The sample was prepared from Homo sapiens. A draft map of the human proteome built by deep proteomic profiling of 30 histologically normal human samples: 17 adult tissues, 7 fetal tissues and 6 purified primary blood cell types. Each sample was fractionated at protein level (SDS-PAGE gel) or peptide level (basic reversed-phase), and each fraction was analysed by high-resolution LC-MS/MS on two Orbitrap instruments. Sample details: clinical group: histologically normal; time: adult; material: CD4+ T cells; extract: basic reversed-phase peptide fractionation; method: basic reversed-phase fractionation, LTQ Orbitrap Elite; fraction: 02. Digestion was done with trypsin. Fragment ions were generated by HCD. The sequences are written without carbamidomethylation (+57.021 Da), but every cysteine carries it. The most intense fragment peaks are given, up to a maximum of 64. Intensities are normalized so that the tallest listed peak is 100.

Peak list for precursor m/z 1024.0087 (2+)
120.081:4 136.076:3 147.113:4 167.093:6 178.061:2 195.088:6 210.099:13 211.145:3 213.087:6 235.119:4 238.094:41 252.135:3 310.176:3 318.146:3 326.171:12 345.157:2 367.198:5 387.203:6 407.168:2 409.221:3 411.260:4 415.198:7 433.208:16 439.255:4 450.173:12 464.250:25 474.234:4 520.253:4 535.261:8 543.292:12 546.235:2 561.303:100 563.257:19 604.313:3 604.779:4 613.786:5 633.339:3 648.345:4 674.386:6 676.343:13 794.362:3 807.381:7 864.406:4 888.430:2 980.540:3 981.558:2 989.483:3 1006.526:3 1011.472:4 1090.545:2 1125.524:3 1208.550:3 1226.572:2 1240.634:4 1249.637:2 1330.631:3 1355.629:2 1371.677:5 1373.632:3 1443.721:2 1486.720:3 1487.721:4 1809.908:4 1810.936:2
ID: (+43.01)-GHPDLIMGFNTFLPPGYK [99%]
Modifications: carbamylation on the N-terminus; Precursor mass error: -0.2 ppm; Matched intensity: 77%; Backbone bonds with an ion: 15 of 17; Source protein: Paired amphipathic helix protein Sin3a (SIN3A, Q96ST3); Protein positions: 174-191; Measured neutral mass: 2046.003 Da; Order not fixed by the main ion series: G1-H2, P3-D4
Labelled peaks:
120.081 4 Imm-F
136.076 3 Imm-Y
147.113 4 y1
167.093 6 ?
178.061 2 ?
195.088 6 ?
210.099 13 a2
211.145 3 internal LP
213.087 6 internal PD
235.119 4 internal HP
238.094 41 b2
252.135 3 internal PPG
310.176 3 y2
318.146 3 internal PGY
326.171 12 internal PDL
345.157 2 ?
367.198 5 y3
387.203 6 ?
407.168 2 ?
409.221 3 ?
411.260 4 ?
415.198 7 internal PPGY
433.208 16 ?
439.255 4 internal PDLI
450.173 12 b4
464.250 25 y4
474.234 4 ?
520.253 4 ?
535.261 8 a5
543.292 12 ?
546.235 2 ?
561.303 100 y5
563.257 19 b5
604.313 3 ?
604.779 4 b11-H2O(2+)
613.786 5 b11(2+)
633.339 3 ?
648.345 4 a6
674.386 6 y6
676.343 13 b6
794.362 3 ?
807.381 7 b7
864.406 4 b8
888.430 2 ?
980.540 3 ?
981.558 2 ?
989.483 3 ?
1006.526 3 ?
1011.472 4 b9
1090.545 2 ?
1125.524 3 b10
1208.550 3 b11-H2O
1226.572 2 b11
1240.634 4 y11
1249.637 2 ?
1330.631 3 ?
1355.629 2 b12-H2O
1371.677 5 y12
1373.632 3 b12
1443.721 2 ?
1486.720 3 b13
1487.721 4 b13 13C
1809.908 4 ?
1810.936 2 ?